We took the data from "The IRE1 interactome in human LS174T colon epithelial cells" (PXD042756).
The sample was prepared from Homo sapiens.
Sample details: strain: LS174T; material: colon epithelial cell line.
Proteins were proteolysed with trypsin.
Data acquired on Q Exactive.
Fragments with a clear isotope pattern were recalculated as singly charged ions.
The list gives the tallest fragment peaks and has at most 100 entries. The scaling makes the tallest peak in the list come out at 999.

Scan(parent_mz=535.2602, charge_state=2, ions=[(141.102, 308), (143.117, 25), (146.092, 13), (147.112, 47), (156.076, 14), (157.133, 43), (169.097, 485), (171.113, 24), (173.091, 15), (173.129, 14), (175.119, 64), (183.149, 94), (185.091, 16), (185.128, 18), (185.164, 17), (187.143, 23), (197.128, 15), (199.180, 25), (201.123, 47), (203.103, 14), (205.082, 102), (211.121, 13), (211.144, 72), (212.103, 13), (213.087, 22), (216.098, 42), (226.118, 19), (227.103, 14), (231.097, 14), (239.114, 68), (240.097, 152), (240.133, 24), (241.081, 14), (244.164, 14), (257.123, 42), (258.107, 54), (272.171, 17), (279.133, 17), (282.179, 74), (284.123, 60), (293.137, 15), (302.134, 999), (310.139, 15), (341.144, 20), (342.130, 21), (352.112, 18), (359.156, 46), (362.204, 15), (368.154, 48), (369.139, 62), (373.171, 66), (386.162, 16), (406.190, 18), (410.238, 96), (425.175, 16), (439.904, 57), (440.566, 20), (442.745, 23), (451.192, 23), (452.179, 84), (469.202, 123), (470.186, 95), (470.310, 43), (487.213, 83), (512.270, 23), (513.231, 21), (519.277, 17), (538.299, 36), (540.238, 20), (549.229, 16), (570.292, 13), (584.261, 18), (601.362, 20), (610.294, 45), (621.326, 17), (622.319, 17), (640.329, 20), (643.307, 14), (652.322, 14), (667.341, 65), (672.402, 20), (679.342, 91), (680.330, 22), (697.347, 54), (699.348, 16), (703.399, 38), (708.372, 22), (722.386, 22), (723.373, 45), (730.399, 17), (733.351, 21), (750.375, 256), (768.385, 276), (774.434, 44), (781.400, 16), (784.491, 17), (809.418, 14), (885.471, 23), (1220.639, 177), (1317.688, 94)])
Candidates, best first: {"QQETPLAPAD": "almost certain, 99%"}
Elemental formula: C45H72N12O18
Intensity explained: 67%
Backbone bonds with an ion: 7 of 9
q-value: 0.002
From protein: Serine/threonine-protein kinase/endoribonuclease IRE2 (ERN2, Q76MJ5)
Protein positions: 462-471
Termini: one end was not made by the enzyme
Order not shown by the fragments: A9-D10
Ions assigned:
- y2, 205.08
- y3, 302.13
- y4, 373.17
- b2, 257.12
- b3, 386.16
- b4, 487.21
- b5, 584.26
- b6, 697.35
- b7, 768.39
- y3-H2O, 284.12
- b2-H2O, 239.11
- b2-NH3, 240.10
- b3-H2O, 368.15
- b3-NH3, 369.14
- b4-H2O, 469.20
- b4-NH3, 470.19
- b6-H2O, 679.34
- b6-NH3, 680.33
- b7-H2O, 750.38
- int. AP-CO, 141.10
- int. LA-CO, 157.13
- int. AP, 169.10
- int. PL-CO, 183.15
- int. LA, 185.13
- int. ET-CO, 203.10
- int. PL, 211.14
- int. ET-H2O, 213.09
- int. ET, 231.10
- int. APA, 240.13
- int. QE, 258.11
- int. PLA, 282.18
- int. QET-H2O, 341.14
- int. QET, 359.16